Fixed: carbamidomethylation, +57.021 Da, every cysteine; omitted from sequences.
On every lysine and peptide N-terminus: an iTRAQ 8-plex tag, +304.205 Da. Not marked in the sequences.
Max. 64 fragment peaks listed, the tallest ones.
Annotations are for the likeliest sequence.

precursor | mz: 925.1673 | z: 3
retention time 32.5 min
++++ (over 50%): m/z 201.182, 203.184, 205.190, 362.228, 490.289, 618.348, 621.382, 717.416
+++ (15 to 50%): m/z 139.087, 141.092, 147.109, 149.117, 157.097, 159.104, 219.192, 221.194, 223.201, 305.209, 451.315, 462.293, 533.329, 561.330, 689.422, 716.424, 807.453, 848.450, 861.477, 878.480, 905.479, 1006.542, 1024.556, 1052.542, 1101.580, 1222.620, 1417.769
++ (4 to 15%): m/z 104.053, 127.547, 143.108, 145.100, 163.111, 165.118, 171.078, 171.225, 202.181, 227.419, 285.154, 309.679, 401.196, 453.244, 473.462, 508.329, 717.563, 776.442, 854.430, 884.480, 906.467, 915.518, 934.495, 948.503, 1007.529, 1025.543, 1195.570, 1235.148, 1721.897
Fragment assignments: y1 at 451.315, y2 at 508.329, y3 at 621.382, y5 at 807.453, y6 at 878.480, y8 at 1006.542, y10++ at 776.442, y12++ at 861.477, b1 at 362.228, b2 at 490.289, b3 at 561.330, b4 at 618.348, b5 at 717.416, b6 at 848.450, b7 at 905.479, b8 at 1052.542, b10 at 1222.620, b12++ at 884.480, b14++ at 948.503, a2 at 462.293, a3 at 533.329, a5 at 689.422, internal-GV at 157.097, immonium M at 104.053, whole tag at 305.209
Candidates, best first:
1. GQAGVMGFP(ox)GP(ox)KGAAGEP(ox)GK (likely, 75%)
Neutral mass: 2772.480 Da

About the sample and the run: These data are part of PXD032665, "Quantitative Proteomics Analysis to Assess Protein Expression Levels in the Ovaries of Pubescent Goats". Species: Capra hircus. The sample: strain: Anhui white goat; material: ovary; itraq mix: prepubertal and pubertal ovaries. Protein digestion was performed with trypsin. Recorded on Q Exactive HF.